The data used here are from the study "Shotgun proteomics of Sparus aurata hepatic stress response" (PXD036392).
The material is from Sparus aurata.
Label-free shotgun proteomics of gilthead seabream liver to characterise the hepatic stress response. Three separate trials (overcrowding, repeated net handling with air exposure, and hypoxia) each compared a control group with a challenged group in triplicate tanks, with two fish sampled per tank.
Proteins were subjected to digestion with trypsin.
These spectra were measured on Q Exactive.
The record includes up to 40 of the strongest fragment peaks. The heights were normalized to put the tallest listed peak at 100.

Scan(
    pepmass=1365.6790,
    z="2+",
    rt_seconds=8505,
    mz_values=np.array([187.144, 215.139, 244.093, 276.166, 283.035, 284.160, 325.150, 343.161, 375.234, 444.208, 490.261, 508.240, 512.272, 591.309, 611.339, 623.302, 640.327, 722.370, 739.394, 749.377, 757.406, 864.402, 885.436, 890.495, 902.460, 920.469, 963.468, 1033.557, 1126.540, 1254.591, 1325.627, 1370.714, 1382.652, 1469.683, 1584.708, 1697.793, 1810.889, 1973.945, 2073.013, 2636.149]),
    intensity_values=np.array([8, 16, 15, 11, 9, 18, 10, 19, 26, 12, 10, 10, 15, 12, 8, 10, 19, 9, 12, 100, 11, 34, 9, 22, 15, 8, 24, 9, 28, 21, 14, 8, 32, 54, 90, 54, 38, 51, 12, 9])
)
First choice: TLSLNEVYLIDSGAQYVDGTTDVTR
Estimated probability: 0.99
Mods: none
Formula: C118H188N30O44
Calculated mass: 2729.3396 Da
Cleavages seen: 18 of 24
Protein: Xaa-Pro aminopeptidase 1 (XPNPEP1, A0A671WIK1)
Taxon: Sparus aurata
Residues the ladder does not order: T1-L2, S3-E6, G19-T20, T24-R25
Assignments: y7+ (749.377), y15+ (1584.708), y14+ (1469.683), y16+ (1697.793), y18+ (1973.945), y17+ (1810.889), y8+ (864.402), y13+ (1382.652), y10+ (1126.540), y3+ (375.234), y9+ (963.468), y11+ (1254.591), internal NEV (343.161), b6-H2O+ (640.327), b3-H2O+ (284.160), b2+ (215.139), internal NE (244.093), b8-H2O+ (902.460), b5-NH3+ (512.272), y12+ (1325.627), b7-H2O+ (739.394), y19+ (2073.013), internal SLNE (444.208), y5+ (591.309), b7+ (757.406), y2+ (276.166), internal NEV-H2O (325.150), y4+ (490.261), b9+ (1033.557), b8+ (920.469), a2+ (187.144)